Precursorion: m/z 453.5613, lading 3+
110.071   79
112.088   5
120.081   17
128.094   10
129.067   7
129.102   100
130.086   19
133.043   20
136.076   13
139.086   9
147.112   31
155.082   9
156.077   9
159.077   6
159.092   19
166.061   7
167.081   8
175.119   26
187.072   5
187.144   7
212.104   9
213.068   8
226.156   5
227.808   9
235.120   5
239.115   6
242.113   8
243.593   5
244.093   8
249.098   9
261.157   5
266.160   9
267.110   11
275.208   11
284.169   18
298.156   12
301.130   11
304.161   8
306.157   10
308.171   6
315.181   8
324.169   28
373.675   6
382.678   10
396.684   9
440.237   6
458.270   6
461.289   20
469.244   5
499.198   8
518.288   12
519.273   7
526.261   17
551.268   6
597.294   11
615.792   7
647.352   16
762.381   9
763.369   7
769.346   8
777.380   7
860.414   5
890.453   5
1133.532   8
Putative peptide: KPNEGADGQ(deam)WKK
Chance of being right: 98%
PTMs: deamidation on Q9
Calculated mass: 1357.6626 Da
Error: -0.4 ppm
Intensity explained: 37%
Backbone bonds with an ion: 10 of 11
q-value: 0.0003
Species: Mus musculus
Measured neutral mass: 1357.662 Da
Peak identities:
110.071   79 unassigned
112.088   5 unassigned
120.081   17 unassigned
128.094   10 unassigned
129.067   7 unassigned
129.102   100 y1-18
130.086   19 y1-17
133.043   20 unassigned
136.076   13 unassigned
139.086   9 unassigned
147.112   31 y1
155.082   9 unassigned
156.077   9 unassigned
159.077   6 unassigned
159.092   19 W immonium
166.061   7 unassigned
167.081   8 unassigned
175.119   26 unassigned
187.072   5 unassigned
187.144   7 unassigned
212.104   9 unassigned
213.068   8 unassigned
226.156   5 b2
227.808   9 unassigned
235.120   5 b4(2+)
239.115   6 unassigned
242.113   8 unassigned
243.593   5 unassigned
244.093   8 int. GAD
249.098   9 unassigned
261.157   5 unassigned
266.160   9 unassigned
267.110   11 unassigned
275.208   11 y2
284.169   18 unassigned
298.156   12 unassigned
301.130   11 unassigned
304.161   8 unassigned
306.157   10 unassigned
308.171   6 unassigned
315.181   8 unassigned
324.169   28 unassigned
373.675   6 unassigned
382.678   10 unassigned
396.684   9 unassigned
440.237   6 unassigned
458.270   6 unassigned
461.289   20 y3
469.244   5 b4
499.198   8 unassigned
518.288   12 unassigned
519.273   7 unassigned
526.261   17 b5
551.268   6 unassigned
597.294   11 b6
615.792   7 y11(2+)
647.352   16 y5
762.381   9 y6
763.369   7 unassigned
769.346   8 b8
777.380   7 unassigned
860.414   5 unassigned
890.453   5 y8
1133.532   8 y10

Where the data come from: Taxon: Mus musculus. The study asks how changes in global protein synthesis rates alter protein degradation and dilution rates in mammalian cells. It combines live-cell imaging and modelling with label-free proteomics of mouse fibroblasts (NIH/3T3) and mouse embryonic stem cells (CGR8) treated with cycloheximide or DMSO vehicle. Digest: trypsin. Mass spectrometer Orbitrap Exploris 480, fragmentation HCD.